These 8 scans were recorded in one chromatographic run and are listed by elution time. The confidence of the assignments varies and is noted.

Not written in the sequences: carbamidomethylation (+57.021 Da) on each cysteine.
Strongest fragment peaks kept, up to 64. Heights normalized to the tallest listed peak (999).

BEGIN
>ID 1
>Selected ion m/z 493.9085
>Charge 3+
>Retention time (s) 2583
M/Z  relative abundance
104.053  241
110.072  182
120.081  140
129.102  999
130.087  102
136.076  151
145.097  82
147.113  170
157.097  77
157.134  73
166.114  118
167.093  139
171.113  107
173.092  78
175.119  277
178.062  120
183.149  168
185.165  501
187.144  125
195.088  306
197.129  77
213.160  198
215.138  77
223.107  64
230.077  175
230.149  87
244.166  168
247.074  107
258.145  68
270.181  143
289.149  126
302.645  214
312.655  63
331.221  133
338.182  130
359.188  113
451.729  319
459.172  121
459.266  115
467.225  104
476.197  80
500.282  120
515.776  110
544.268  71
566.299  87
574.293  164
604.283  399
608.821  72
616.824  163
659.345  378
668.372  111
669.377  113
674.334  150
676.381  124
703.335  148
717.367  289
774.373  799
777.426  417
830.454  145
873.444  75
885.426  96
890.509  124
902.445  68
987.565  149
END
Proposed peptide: no peptide assigned
Some peaks fit a peptide that may have been co-isolated: LVAEDVQGR (2+, m/z 493.77): y1 175.119, b2 213.160, y4 459.266, y5 574.293, y6 703.335, y7 774.373, y8 873.444

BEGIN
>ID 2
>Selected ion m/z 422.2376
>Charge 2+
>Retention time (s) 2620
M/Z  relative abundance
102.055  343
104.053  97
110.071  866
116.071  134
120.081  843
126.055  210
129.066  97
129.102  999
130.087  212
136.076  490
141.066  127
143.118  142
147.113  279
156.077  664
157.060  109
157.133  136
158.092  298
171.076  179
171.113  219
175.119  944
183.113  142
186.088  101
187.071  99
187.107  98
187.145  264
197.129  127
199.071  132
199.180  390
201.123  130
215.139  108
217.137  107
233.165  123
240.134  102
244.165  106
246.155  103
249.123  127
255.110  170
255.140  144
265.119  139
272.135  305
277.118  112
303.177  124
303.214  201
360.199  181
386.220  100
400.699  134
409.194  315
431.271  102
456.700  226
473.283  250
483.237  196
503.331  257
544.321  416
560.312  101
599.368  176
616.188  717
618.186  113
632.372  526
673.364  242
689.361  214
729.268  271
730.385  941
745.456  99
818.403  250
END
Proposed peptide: LGEALNAR [0.99]
Molecular formula: C35H62N12O12
Ion assignments:
m/z 102.055: immonium E
m/z 143.118: a2
m/z 158.092: y1-NH3
m/z 171.113: b2
m/z 175.119: y1
m/z 246.155: y2
m/z 360.199: y3
m/z 473.283: y4
m/z 544.321: y5
m/z 673.364: y6
m/z 730.385: y7

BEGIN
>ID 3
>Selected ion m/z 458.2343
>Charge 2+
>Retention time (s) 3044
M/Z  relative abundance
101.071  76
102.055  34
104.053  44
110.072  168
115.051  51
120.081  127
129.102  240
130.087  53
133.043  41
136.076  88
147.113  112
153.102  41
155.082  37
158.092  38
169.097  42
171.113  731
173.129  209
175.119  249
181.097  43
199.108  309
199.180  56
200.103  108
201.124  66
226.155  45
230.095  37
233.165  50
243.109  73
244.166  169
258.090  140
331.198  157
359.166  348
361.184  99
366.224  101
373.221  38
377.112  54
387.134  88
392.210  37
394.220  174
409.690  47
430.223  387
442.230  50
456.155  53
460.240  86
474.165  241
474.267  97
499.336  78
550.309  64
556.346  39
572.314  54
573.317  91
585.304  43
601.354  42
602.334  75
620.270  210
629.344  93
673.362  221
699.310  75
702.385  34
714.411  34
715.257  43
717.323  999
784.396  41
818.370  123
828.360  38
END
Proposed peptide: NQASAAPTR [0.50]
Ion assignments:
m/z 101.071: immonium Q
m/z 158.092: y1-NH3
m/z 175.119: y1
m/z 243.109: b2
m/z 373.221: y3
m/z 392.210: y8-H2O²⁺
m/z 585.304: y6-NH3
m/z 602.334: y6
m/z 673.362: y7
m/z 784.396: y8-NH3

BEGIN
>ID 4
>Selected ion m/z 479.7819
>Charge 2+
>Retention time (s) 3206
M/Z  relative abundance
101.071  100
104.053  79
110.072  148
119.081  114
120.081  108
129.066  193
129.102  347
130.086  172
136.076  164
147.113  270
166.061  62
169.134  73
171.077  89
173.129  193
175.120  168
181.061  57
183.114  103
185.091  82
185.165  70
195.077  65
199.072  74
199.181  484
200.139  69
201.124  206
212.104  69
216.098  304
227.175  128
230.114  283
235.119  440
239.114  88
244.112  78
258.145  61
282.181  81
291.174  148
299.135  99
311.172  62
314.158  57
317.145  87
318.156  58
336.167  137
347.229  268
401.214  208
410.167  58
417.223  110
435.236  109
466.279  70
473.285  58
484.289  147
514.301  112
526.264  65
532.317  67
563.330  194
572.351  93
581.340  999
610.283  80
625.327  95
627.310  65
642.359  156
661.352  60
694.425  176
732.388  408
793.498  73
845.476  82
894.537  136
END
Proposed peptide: LLAENASIK [0.95]
Molecular formula: C42H75N11O14
Ion assignments:
m/z 129.102: y1-H2O
m/z 130.086: y1-NH3
m/z 147.113: y1
m/z 199.181: a2
m/z 201.124: y4-NH3²⁺
m/z 227.175: b2
m/z 258.145: y5-NH3²⁺
m/z 347.229: y3
m/z 514.301: y5-H2O
m/z 661.352: y6
m/z 732.388: y7
m/z 845.476: y8

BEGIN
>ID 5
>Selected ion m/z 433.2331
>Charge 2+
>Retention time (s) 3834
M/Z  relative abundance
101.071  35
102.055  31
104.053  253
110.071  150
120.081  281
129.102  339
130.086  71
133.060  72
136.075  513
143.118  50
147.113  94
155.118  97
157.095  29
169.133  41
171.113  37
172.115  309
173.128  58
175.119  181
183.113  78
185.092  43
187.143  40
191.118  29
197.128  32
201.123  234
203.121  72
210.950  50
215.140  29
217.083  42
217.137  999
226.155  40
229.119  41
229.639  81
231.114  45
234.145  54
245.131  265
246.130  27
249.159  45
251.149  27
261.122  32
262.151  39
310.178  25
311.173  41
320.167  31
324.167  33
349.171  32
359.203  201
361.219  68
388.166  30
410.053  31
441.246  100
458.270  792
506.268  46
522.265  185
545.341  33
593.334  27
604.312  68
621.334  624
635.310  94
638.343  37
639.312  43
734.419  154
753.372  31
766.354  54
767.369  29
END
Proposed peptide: MLIM[+15.9949]VSR [0.55]
Ion assignments:
m/z 104.053: immonium M
m/z 175.119: y1
m/z 217.137: a2
m/z 245.131: b2
m/z 262.151: y2
m/z 311.173: y5²⁺
m/z 359.203: y6-NH3²⁺
m/z 361.219: y3
m/z 604.312: b5
m/z 621.334: y5
m/z 734.419: y6

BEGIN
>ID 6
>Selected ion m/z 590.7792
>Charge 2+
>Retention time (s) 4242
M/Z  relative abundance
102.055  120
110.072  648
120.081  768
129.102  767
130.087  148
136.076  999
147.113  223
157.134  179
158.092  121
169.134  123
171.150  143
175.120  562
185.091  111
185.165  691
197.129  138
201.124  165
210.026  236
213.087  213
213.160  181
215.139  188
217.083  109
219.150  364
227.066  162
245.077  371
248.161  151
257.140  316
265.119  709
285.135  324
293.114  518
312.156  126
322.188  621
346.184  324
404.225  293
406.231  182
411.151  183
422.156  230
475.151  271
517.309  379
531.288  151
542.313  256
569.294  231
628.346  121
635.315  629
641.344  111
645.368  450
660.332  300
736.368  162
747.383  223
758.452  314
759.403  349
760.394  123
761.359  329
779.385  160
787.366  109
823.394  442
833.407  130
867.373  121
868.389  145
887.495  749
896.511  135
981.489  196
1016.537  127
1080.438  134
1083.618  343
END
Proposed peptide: EDISTPTDFR [0.95]
Molecular formula: C50H77N13O20
Ion assignments:
m/z 102.055: a1
m/z 120.081: immonium F
m/z 158.092: y1-NH3
m/z 175.120: y1
m/z 217.083: a2
m/z 227.066: b2-H2O
m/z 245.077: b2
m/z 322.188: y2
m/z 635.315: y5
m/z 736.368: y6
m/z 823.394: y7

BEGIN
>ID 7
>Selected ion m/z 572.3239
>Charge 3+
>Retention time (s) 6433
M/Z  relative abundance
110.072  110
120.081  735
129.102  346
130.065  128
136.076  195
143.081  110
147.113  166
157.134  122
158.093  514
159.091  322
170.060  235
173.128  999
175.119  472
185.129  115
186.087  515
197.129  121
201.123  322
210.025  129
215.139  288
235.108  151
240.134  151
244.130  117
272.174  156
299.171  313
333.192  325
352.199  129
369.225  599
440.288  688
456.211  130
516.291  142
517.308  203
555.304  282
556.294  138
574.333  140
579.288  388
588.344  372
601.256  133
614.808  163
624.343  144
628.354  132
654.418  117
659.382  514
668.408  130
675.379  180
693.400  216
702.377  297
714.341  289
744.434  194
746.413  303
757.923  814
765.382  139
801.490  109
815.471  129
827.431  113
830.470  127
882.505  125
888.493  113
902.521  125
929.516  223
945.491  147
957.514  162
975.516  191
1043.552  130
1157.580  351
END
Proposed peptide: SIELRPNFVAALTQR [0.95]
Molecular formula: C76H127N23O22
Ion assignments:
m/z 120.081: immonium F
m/z 158.093: y1-NH3
m/z 173.128: a2
m/z 175.119: y1
m/z 201.123: b2
m/z 517.308: y4
m/z 555.304: b10-H2O²⁺
m/z 588.344: y5
m/z 628.354: y11-NH3²⁺
m/z 659.382: y6
m/z 693.400: y12²⁺
m/z 757.923: y13²⁺
m/z 888.493: y8-NH3
m/z 929.516: a8
m/z 957.514: b8
Likely also present: NAIWAPDDKFWPPR (3+, m/z 571.62): b2 186.087, b3 299.171, y3 369.225, y6 830.470, y7 945.491

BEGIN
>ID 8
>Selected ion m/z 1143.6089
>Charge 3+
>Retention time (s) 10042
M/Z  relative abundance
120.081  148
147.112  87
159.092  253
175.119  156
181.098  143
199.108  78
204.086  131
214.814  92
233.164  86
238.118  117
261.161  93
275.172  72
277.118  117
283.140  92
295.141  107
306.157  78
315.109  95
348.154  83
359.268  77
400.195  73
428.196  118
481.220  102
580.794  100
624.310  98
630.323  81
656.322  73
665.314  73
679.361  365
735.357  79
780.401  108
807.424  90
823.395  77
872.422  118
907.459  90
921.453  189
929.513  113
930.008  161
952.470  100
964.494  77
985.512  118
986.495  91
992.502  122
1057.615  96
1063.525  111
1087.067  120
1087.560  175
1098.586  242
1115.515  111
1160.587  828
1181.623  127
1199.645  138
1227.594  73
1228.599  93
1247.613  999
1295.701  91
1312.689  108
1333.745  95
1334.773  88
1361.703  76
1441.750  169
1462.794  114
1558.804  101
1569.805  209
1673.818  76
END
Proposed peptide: no peptide assigned

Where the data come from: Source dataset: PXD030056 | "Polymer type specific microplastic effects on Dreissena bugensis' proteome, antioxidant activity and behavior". The analysed material came from Dreissena rostriformis bugensis. Recorded for this sample: material: digestive gland. Digestion was done with trypsin. The peptides were measured on Q Exactive HF-X.